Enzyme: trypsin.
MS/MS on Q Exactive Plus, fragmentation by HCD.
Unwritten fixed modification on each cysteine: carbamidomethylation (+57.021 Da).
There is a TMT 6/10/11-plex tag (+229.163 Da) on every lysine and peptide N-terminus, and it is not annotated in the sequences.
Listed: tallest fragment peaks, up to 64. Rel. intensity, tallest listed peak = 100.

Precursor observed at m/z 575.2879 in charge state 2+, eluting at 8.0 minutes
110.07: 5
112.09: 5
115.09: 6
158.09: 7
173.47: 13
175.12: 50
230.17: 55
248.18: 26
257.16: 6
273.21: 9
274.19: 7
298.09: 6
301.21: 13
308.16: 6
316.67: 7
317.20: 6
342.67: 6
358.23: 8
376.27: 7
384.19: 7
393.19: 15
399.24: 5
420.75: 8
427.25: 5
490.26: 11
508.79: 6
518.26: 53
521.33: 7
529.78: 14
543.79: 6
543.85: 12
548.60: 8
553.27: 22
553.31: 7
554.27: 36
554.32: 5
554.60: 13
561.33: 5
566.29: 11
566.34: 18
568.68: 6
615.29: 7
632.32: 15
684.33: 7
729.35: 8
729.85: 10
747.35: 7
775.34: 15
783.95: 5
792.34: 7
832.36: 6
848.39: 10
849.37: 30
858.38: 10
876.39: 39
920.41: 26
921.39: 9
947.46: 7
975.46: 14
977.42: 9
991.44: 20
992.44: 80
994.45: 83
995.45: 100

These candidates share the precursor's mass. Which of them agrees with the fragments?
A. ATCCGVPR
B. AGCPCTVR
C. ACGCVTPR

B fits best. b and y ions that find a matching peak: 4 for A, 11 for B and 6 for C.

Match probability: 0.99
Peak labels:
112.09	R-NH3 immonium
158.09	y1-NH3
175.12	y1
230.17	whole tag
257.16	y2-NH3
273.21	a1
274.19	y2
301.21	b1
358.23	b2
490.26	a3
518.26	b3
566.29	prec-H2O²⁺
615.29	y5-NH3
632.32	y5
747.35	a5
775.34	b5
792.34	y6
848.39	a6
849.37	y7
858.38	b6-H2O
876.39	b6
947.46	a7
975.46	b7